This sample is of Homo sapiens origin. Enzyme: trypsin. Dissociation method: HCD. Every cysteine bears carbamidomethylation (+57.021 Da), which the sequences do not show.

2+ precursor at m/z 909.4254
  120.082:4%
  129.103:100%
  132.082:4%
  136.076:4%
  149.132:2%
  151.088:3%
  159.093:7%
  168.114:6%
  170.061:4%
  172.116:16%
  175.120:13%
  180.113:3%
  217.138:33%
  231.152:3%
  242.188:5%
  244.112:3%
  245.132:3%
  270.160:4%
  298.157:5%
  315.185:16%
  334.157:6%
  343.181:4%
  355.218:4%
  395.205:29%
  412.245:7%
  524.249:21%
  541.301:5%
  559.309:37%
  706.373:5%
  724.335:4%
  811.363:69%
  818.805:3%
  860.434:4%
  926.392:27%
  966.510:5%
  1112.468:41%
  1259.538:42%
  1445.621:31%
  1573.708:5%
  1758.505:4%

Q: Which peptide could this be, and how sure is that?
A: MIKWFWDSAEEGYR
Probability correct: 0.99
Other contenders: none close

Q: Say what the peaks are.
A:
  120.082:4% imm(F)
  129.103:100% unassigned
  132.082:4% unassigned
  136.076:4% imm(Y)
  149.132:2% unassigned
  151.088:3% unassigned
  159.093:7% imm(W)
  168.114:6% unassigned
  170.061:4% unassigned
  172.116:16% unassigned
  175.120:13% y_1
  180.113:3% unassigned
  217.138:33% a_2
  231.152:3% unassigned
  242.188:5% int. IK
  244.112:3% unassigned
  245.132:3% b_2
  270.160:4% unassigned
  298.157:5% unassigned
  315.185:16% int. KW
  334.157:6% int. WF
  343.181:4% unassigned
  355.218:4% b_3-18
  395.205:29% y_3
  412.245:7% unassigned
  524.249:21% y_4
  541.301:5% b_4-18
  559.309:37% b_4
  706.373:5% b_5
  724.335:4% y_6
  811.363:69% y_7
  818.805:3% unassigned
  860.434:4% unassigned
  926.392:27% y_8
  966.510:5% unassigned
  1112.468:41% y_9
  1259.538:42% y_10
  1445.621:31% y_11
  1573.708:5% y_12
  1758.505:4% unassigned

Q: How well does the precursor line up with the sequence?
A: Theoretical m/z 909.4194; mass error +6.6 ppm.

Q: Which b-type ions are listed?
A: b2, b4 and b5.

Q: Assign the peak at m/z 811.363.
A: m/z 811.363 is assigned as y_7, that is, the last 7 residues (SAEEGYR), charge 1+.

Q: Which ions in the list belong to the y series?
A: y1, y3, y4, y6, y7, y8, y9, y10, y11 and y12.